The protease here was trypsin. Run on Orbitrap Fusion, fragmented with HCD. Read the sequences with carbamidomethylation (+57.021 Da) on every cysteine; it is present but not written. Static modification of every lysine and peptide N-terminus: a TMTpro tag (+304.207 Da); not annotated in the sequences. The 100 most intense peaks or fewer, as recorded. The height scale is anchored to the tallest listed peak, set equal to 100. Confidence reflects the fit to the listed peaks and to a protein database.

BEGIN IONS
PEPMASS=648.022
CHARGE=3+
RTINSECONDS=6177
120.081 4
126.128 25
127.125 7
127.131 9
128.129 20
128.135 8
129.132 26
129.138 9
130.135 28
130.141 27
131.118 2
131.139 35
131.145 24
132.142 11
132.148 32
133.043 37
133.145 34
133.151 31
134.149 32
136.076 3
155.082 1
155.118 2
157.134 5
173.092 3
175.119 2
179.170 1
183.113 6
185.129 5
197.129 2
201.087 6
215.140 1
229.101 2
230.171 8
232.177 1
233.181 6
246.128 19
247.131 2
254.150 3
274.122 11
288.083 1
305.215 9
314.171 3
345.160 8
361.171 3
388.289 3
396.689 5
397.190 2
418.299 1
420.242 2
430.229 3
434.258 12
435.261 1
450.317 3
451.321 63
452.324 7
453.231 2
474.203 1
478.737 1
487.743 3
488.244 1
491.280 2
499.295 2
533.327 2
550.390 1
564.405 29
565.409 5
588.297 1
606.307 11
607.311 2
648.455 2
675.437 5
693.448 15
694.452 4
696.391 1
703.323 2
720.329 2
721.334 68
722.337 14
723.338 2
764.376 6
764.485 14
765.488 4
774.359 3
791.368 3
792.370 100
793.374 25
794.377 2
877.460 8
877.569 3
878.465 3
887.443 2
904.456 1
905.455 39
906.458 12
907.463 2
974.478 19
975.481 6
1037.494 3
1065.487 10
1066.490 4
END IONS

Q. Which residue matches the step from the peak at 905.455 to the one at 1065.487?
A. The gap is 160.032, which matches cysteine (C) with carbamidomethylation, residue mass 160.031.

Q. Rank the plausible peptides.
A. EGDDAICLAELK
Est. probability: 99%
Other contenders: -

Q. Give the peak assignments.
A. 126.128 (tag reporter), 127.125 (tag reporter), 127.131 (tag reporter), 128.129 (tag reporter), 128.135 (tag reporter), 129.132 (tag reporter), 129.138 (tag reporter), 130.135 (tag reporter), 130.141 (tag reporter), 131.139 (tag reporter), 131.145 (tag reporter), 132.142 (tag reporter), 132.148 (tag reporter), 133.043 (imm C(cam)), 133.145 (tag reporter), 133.151 (tag reporter), 134.149 (tag reporter), 157.134 (int AI-CO), 173.092 (int AE-CO), 185.129 (int AI), 201.087 (int AE), 246.128 (int IC-CO), 247.131 (int IC-CO isotope), 274.122 (int IC), 288.083 (int GDD), 305.215 (intact tag), 314.171 (int LAE), 345.160 (int AIC), 434.258 (b1), 435.261 (b1 isotope), 451.321 (y1), 452.324 (y1 isotope), 474.203 (int CLAE), 491.280 (b2), 564.405 (y2), 565.409 (y2 isotope), 588.297 (b3-H2O), 606.307 (b3), 607.311 (b3 isotope), 675.437 (y3-H2O), 693.448 (y3), 694.452 (y3 isotope), 703.323 (b4-H2O), 721.334 (b4), 722.337 (b4 isotope), 723.338 (b4 2nd isotope), 764.376 (a5), 764.485 (y4), 765.488 (y4 isotope), 774.359 (b5-H2O), 792.370 (b5), 793.374 (b5 isotope), 794.377 (b5 2nd isotope), 877.460 (a6), 877.569 (y5), 878.465 (a6 isotope), 887.443 (b6-H2O), 905.455 (b6), 906.458 (b6 isotope), 907.463 (b6 2nd isotope), 1037.494 (a7), 1065.487 (b7), 1066.490 (b7 isotope)

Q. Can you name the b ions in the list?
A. b1, b2, b3, b4, b5, b6 and b7.

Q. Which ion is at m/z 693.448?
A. m/z 693.448 is due to y3, that is, the last 3 residues (ELK), charge 1+.

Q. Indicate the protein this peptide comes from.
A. Calcium-activated potassium channel subunit alpha-1 (Kcnma1, Q62976), residues 545 to 556.

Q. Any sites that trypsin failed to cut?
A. Count: 0.